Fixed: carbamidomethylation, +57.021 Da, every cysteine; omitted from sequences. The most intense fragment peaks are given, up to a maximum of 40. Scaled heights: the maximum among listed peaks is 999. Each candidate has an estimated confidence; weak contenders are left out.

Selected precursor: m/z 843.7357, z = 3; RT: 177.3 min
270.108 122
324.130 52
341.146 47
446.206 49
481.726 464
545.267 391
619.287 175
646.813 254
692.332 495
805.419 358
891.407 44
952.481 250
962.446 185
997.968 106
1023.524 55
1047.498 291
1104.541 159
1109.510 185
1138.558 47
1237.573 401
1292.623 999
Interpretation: GSHPFHEVAFQPGDAFLFGPESR, 90%
Chemical formula: C117H161N31O33; Monoisotopic mass: 2528.1873 Da; Error: -0.8 ppm; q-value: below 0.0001; Species: Pseudomonas putida; Residues whose order the peaks leave open: G1-V8, P12-G13, G19-R23
Fragment ions:
270.108 122 PGD internal
324.130 52 ?
341.146 47 PGDA internal
446.206 49 b8++
481.726 464 b9++
545.267 391 y5+
619.287 175 b11++
646.813 254 y12++
692.332 495 y6+
805.419 358 y7+
891.407 44 b8+
952.481 250 y8+
962.446 185 b9+
997.968 106 ?
1023.524 55 y9+
1047.498 291 ?
1104.541 159 ?
1109.510 185 b10+
1138.558 47 y10+
1237.573 401 b11+
1292.623 999 y12+

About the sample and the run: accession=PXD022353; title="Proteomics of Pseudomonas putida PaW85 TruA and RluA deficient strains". Sample organism: Pseudomonas putida KT2440. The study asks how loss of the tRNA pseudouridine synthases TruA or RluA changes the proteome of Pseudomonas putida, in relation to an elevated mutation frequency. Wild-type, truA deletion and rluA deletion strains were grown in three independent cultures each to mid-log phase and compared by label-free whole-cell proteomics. Conditions of this sample: strain: PaW85 (KT2440 isogenic); material: whole cells; genotype: wild type; medium: M9 glucose + casamino acids; time: mid-log phase. Digest: trypsin. MS used: LTQ Orbitrap XL.